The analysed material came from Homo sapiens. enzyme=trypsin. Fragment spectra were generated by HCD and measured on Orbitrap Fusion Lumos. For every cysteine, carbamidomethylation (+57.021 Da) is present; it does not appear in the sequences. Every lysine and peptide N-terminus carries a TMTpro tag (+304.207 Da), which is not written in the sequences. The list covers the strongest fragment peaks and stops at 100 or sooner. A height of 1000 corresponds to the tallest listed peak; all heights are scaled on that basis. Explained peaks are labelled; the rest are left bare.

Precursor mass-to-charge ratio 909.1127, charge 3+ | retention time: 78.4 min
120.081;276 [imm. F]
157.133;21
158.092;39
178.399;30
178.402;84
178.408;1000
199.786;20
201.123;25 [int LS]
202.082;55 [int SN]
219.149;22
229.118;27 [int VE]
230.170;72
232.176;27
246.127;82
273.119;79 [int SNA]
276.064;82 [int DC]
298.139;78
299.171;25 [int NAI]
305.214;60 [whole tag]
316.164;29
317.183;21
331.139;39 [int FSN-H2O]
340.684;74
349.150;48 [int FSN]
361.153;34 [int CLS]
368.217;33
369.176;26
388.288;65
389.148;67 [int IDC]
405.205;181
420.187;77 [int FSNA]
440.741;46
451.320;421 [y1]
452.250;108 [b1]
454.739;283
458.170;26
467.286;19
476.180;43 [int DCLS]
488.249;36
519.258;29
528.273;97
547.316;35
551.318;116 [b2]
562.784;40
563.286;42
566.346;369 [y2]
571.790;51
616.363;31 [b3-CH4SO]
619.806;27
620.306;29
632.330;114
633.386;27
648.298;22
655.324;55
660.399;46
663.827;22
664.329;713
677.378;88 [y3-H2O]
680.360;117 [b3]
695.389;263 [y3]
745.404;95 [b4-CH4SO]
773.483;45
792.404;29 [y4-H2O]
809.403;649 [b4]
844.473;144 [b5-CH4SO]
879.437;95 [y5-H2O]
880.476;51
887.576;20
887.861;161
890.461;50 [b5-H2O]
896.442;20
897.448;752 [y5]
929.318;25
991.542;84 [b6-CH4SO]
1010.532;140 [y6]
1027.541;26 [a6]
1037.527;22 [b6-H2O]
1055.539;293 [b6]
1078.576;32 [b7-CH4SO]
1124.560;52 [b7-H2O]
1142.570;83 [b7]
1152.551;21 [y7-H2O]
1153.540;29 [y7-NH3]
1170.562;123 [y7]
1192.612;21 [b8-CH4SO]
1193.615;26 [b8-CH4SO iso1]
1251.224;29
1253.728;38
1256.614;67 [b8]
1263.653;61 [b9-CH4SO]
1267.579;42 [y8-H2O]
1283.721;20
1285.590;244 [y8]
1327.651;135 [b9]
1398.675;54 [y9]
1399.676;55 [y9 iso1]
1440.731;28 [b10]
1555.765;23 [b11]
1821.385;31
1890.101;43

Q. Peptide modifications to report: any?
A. Yes, record oxidation on M1.

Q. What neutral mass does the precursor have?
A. The m/z less the proton mass (1.00728), all multiplied by 3, is 2724.316 Da.

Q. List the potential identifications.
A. M[+15.9949]VEEVFSNAIDCLSDEDK (0.99)

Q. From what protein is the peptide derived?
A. Exosome RNA helicase MTR4 (MTREX, P42285), residues 419 to 436.

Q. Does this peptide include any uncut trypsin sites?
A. No missed sites.

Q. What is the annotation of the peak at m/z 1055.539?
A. The identity of the m/z 1055.539 peak is b6: the first 6 residues (MVEEVF), charge 1+.

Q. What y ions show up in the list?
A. y1, y2, y3, y5, y6, y7, y8 and y9.